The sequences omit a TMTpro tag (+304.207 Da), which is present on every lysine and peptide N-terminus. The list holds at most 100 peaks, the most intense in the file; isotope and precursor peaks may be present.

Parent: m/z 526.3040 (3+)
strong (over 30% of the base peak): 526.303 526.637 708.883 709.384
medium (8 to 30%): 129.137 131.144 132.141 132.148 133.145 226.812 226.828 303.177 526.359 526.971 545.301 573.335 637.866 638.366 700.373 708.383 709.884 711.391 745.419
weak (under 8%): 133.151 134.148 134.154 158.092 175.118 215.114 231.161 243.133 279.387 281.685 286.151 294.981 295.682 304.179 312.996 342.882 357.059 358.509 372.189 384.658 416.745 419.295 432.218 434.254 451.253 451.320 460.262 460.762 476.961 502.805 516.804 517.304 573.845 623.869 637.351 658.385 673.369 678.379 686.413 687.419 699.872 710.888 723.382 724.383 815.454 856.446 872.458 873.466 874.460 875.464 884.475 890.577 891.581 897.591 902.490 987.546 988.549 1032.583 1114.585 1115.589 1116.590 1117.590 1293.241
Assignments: 526.303 p+++ | 132.141 reporter ion | 133.145 reporter ion | 132.148 reporter ion | 131.144 reporter ion | 303.177 y3 | 545.301 y5 | 637.866 b8++ | 745.419 y7 | 129.137 reporter ion | 638.366 b8++ 13C | 516.804 b6++ | 175.118 y1 | 133.151 reporter ion | 134.148 reporter ion | 874.460 y8 | 432.218 y4 | 1116.590 y10 | 1117.590 y10 13C | 517.304 b6++ 13C | 134.154 reporter ion | 987.546 y9 | 658.385 y6 | 416.745 b4++ | 158.092 y1-NH3 | 215.114 y2-NH3 | 286.151 y3-NH3 | 460.262 b5++ | 815.454 b4-NH3 | 988.549 y9 13C | 295.682 b2++ | 875.464 y8 13C | 856.446 y8-H2O | 902.490 b5-NH3 | 451.253 b5-H2O++ | 686.413 b3-NH3 | 231.161 b1++ | 304.179 y3 13C
Peptide call: REIESIIEAGR
Certainty: high, 99%
PTMs: only the fixed ones | Chemical formula: C61[13C]7H118N18[15N]2O22 | Theoretical neutral mass: 1575.8905 Da | Precursor error: -0.2 ppm | Backbone bonds with an ion: 9 of 10 | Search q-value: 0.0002

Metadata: Protease used: trypsin. Recorded on Orbitrap Fusion Lumos.